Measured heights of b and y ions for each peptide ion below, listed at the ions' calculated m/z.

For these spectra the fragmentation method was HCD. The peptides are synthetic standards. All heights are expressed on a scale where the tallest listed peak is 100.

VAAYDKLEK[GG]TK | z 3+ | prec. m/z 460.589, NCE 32
'147.113','11' (y1)
'171.113','41' (b2)
'242.150','4' (b3)
'248.160','16' (y2)
'430.764','21' (y6(2+))
'488.277','30' (y7(2+))
'490.298','27' (y3)
'569.809','59' (y8(2+))
'605.327','95' (y9(2+))
'619.341','47' (y4)
'640.846','100' (y10(2+))
'732.425','60' (y5)
'860.520','25' (y6)
'975.547','37' (y7)
'1138.610','9' (y8)

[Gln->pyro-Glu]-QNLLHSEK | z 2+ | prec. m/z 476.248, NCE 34
'147.113','44' (y1)
'226.082','16' (b2)
'250.627','7' (y4(2+))
'276.155','11' (y2)
'307.169','11' (y5(2+))
'339.166','54' (b3)
'363.187','83' (y3)
'363.711','12' (y6(2+))
'420.732','2' (y7(2+))
'452.250','3' (b4)
'500.246','100' (y4)
'589.309','20' (b5)
'613.330','43' (y5)
'676.341','11' (b6)
'726.414','8' (y6)
'805.384','7' (b7)

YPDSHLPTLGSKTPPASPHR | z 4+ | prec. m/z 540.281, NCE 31
'175.119','16' (y1)
'205.119','13' (y3(2+))
'248.635','5' (y4(2+))
'261.123','7' (b2)
'300.624','6' (b5(2+))
'312.178','7' (y2)
'332.680','16' (y6(2+))
'357.166','6' (b6(2+))
'381.206','100' (y7(2+))
'409.231','29' (y3)
'431.730','4' (y8(2+))
'482.600','33' (y14(3+))
'496.263','23' (y4)
'498.924','3' (b14(3+))
'531.275','11' (b15(3+))
'567.300','22' (y5)
'567.804','20' (y11(2+))
'600.241','28' (b5)
'624.346','22' (y12(2+))
'633.334','13' (y18(3+))
'664.353','61' (y6)
'665.685','38' (y19(3+))
'674.870','18' (y13(2+))
'699.357','10' (b13(2+))
'713.325','31' (b6)
'723.397','50' (y14(2+))
'761.405','91' (y7)
'779.939','5' (y15(2+))
'862.453','24' (y8)
'911.426','3' (b8)
'1134.601','2' (y11)

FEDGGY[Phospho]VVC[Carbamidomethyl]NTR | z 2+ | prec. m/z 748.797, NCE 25
'276.167','2' (y2)
'277.118','14' (b2)
'390.210','3' (y3)
'392.145','8' (b3)
'524.718','2' (y8(2+))
'550.240','23' (y4)
'553.228','1' (y9(2+))
'610.742','13' (y10(2+))
'649.309','16' (y5)
'675.263','6' (y11(2+))
'748.377','100' (y6)
'848.286','5' (b7)
'947.355','3' (b8)
'991.407','5' (y7)
'1048.428','9' (y8)
'1105.450','16' (y9)
'1220.477','29' (y10)

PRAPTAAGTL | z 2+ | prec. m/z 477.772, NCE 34
'132.102','39' (y1)
'233.150','35' (y2)
'254.161','13' (b2)
'262.153','3' (b5(2+))
'290.171','4' (y3)
'297.672','11' (b6(2+))
'325.198','6' (b3)
'333.190','14' (b7(2+))
'361.701','8' (b8(2+))
'412.225','8' (b9(2+))
'523.299','16' (b5)
'594.336','65' (b6)
'665.373','74' (b7)
'722.394','100' (b8)
'823.442','17' (b9)
'857.484','1' (y9)

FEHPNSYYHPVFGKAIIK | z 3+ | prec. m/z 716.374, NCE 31
'147.113','38' (y1)
'260.197','30' (y2)
'414.177','98' (b3)
'444.318','10' (y4)
'486.816','40' (y9(2+))
'555.345','10' (y10(2+))
'588.249','27' (b9(2+))
'629.434','2' (y6)
'686.309','5' (b11(2+))
'776.503','45' (y7)
'788.354','5' (b13(2+))
'852.402','5' (b14(2+))
'867.472','100' (y15(2+))
'875.368','12' (b7)
'875.571','18' (y8)
'887.920','20' (b15(2+))
'936.002','10' (y16(2+))
'944.462','8' (b16(2+))
'972.624','88' (y9)
'1038.432','55' (b8)
'1109.683','12' (y10)
'1175.490','22' (b9)